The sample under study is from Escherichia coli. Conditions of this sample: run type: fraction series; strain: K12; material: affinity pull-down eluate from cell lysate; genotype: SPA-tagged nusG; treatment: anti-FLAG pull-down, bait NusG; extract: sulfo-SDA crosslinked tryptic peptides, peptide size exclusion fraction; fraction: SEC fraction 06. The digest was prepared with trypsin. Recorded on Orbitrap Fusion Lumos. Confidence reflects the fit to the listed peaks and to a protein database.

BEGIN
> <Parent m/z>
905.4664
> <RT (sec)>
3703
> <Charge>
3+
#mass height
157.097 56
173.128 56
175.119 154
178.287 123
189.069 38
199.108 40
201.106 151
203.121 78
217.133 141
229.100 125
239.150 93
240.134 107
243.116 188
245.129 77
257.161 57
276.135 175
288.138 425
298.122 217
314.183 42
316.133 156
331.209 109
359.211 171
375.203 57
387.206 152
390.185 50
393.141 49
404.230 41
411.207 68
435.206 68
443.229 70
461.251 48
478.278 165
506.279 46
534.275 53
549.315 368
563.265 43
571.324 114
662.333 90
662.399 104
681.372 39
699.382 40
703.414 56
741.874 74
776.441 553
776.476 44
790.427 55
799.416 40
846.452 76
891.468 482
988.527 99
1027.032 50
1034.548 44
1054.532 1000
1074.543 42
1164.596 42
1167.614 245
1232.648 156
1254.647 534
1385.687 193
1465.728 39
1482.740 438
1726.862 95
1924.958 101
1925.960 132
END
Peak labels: y1+ +R at 175.119 | y3+ +GV at 331.209 | y4+ +F at 478.278 | y5+ +A at 549.315 | y6+ +I at 662.399 | y7+ +N at 776.441 | y8+ +D at 891.468 | y9+ +Y at 1054.532 | y10+ +I at 1167.614 | y11+ +S at 1254.647 | y12+ +M at 1385.687 | y13+ +P at 1482.740 | y13++ at 741.874 | y15+ +PF at 1726.862 | y17+ +PT at 1924.958 | y18++ +K at 1027.032 | y20++ +FQ at 1164.596 | b2+ +VG at 157.097 | b3+ +M at 288.138 | b4+ +V at 387.206 | b5+ +F at 534.275 | b6+ +Q at 662.333 | b7+ +K at 790.427 | b9+ +PT at 988.527 | b11+ +PF at 1232.648 | y2-NH3+ at 257.161 | y3-NH3+ at 314.183 | y4-NH3+ at 461.251 | b19-H2O++ at 1074.543 | a4+ at 359.211 | a5+ at 506.279 | int. GM at 189.069 | int. PT at 199.108 | int. PM-CO at 201.106 | int. PF-CO at 217.133 | int. PM at 229.100 | int. PF at 245.129 | int. FQ at 276.135 | int. PMS-H2O at 298.122 | int. PMS at 316.133 | int. VFQ at 375.203 | int. YDN at 393.141 | int. FQK at 404.230 | int. GMVF at 435.206 | int. PTPF at 443.229 | y17+ iso1 at 1925.960
Proposed sequence: VGMVFQKPTPFPMSIYDNIAFGVR
Estimated confidence: 99%
Elemental formula: C127H192N30O32S2
Calculated mass: 2713.3760 Da
Mass error: +0.5 ppm
Explained intensity: 86%
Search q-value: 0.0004
Protein: Phosphate import ATP-binding protein PstB (pstB, P0AAH2)
Taxon: Escherichia coli